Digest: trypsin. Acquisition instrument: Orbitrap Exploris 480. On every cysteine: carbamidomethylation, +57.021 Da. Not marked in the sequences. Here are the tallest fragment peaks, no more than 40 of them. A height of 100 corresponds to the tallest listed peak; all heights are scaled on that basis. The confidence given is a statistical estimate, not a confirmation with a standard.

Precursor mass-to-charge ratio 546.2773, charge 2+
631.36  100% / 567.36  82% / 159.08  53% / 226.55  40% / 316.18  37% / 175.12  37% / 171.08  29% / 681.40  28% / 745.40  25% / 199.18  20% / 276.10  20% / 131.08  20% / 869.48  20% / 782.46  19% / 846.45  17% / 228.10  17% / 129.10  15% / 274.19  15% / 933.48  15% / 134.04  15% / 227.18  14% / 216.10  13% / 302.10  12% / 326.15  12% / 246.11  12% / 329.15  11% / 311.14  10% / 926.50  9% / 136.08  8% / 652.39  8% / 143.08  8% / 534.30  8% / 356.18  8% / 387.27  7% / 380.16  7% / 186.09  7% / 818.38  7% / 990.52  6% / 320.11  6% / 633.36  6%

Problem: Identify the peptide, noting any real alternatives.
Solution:
1) TGSTNPM(ox)IVR: 99%

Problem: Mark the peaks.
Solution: 131.08 [a2], 159.08 [b2], 175.12 [y1], 216.10 [internal-TN], 228.10 [b3-H2O], 246.11 [b3], 274.19 [y2], 316.18 [y5++], 329.15 [b4-H2O], 387.27 [y3], 534.30 [y4], 567.36 [y5-CH4SO], 631.36 [y5], 681.40 [y6-CH4SO], 745.40 [y6], 782.46 [y7-CH4SO], 818.38 [b8], 846.45 [y7], 869.48 [y8-CH4SO], 926.50 [y9-CH4SO], 933.48 [y8], 990.52 [y9]

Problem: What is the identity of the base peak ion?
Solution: The ion y5 gives the peak at m/z 631.36; it corresponds to the last 5 residues (PMIVR), charge 1+.

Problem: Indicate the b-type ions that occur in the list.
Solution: b2, b3 and b8.

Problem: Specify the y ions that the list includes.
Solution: y1, y2, y3, y4, y5, y6, y7, y8 and y9.